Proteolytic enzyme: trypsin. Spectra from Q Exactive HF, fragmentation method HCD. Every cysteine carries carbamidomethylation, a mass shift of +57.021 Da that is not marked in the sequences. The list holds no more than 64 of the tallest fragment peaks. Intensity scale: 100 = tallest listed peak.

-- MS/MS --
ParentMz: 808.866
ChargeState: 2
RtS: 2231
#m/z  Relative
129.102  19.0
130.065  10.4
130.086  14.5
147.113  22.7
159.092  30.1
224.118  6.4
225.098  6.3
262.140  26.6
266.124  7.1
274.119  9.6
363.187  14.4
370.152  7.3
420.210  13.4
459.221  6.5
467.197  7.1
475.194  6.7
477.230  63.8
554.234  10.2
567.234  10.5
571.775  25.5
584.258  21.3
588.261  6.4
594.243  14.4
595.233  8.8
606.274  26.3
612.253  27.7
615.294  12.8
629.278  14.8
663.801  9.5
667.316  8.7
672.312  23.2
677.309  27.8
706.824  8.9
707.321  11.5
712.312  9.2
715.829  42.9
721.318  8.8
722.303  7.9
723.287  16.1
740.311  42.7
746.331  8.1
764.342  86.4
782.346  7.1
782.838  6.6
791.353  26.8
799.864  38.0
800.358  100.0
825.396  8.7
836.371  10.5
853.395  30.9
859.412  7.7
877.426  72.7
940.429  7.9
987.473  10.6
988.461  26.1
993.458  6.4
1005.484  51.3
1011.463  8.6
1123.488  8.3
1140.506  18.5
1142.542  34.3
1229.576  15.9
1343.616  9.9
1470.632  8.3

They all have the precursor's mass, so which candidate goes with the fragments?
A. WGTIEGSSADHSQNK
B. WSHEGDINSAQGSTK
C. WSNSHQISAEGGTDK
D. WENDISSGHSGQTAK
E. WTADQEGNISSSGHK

Which one? C, WSNSHQISAEGGTDK. Matched b and y ions stand at 3 for A, 6 for B, 26 for C, 3 for D and 3 for E.

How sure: very high
Matched peaks:
y1-H2O: 129.10
y1-NH3: 130.09
y1: 147.11
immonium W: 159.09
internal SH: 225.10
y2: 262.14
internal HQ: 266.12
b2: 274.12
y3: 363.19
b3-H2O: 370.15
y4: 420.21
y5-H2O: 459.22
internal NSHQ: 467.20
b4: 475.19
y5: 477.23
y11++: 571.78
a5: 584.26
y6-H2O: 588.26
b5-H2O: 594.24
y6: 606.27
b5: 612.25
y12++: 615.29
y13-NH3++: 663.80
y13++: 672.31
y7: 677.31
y14-H2O++: 706.82
y14-NH3++: 707.32
a6: 712.31
y14++: 715.83
b6-H2O: 722.30
b6-NH3: 723.29
b6: 740.31
y8-H2O: 746.33
y8: 764.34
precursor-H2O++: 799.86
precursor-NH3++: 800.36
a7: 825.40
b7-NH3: 836.37
b7: 853.40
y9-H2O: 859.41
y9: 877.43
b8: 940.43
y10-H2O: 987.47
y10-NH3: 988.46
b9-H2O: 993.46
y10: 1005.48
b9: 1011.46
b10-NH3: 1123.49
b10: 1140.51
y11: 1142.54
y12: 1229.58
y13: 1343.62
b14: 1470.63